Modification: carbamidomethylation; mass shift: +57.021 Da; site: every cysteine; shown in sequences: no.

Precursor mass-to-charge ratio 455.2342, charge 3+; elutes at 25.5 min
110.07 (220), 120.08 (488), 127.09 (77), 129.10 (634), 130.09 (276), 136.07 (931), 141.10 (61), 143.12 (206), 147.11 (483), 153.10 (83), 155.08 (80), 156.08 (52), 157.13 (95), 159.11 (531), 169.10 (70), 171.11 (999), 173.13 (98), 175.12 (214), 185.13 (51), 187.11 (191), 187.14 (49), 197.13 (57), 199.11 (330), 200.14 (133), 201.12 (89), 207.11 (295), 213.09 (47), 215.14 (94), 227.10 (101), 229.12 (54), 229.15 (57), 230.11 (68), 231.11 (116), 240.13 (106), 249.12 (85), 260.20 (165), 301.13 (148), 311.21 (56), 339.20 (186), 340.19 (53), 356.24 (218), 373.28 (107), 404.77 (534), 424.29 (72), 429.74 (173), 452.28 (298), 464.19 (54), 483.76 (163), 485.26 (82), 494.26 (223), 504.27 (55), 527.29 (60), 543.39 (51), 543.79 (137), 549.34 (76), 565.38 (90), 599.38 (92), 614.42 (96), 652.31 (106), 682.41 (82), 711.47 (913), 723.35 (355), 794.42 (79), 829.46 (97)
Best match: AYYHETPEILK (confidence 99%)
Error: -0.9 ppm | Bonds covered: 6 of 10 | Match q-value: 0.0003 | Observed mass: 1362.681 Da
Peak identities:
- y1, 147.11
- y2, 260.20
- y3, 373.28
- y3^2+, 187.14
- y5, 599.38
- y7, 829.46
- y8^2+, 483.76
- y1-H2O, 129.10
- y1-NH3, 130.09
- y6-H2O, 682.41
- a2, 207.11
- int. PEI, 340.19
- int. YYH, 464.19
- imm(H), 110.07
- imm(Y), 136.07

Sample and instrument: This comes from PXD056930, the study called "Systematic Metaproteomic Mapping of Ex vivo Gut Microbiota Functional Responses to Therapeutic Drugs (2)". Ex vivo fecal microbiota cultured with drugs; proteins trypsin-digested; label-free nanoLC-MS/MS on C18 tip column, 1 h gradient, Orbitrap Exploris 480, DDA top-15 HCD. The sample: organism: human gut metagenome; material: feces (ex vivo cultured gut microbiota). Digestion of the proteins employed trypsin. The spectra come from Orbitrap Exploris 480, and fragmentation was by HCD.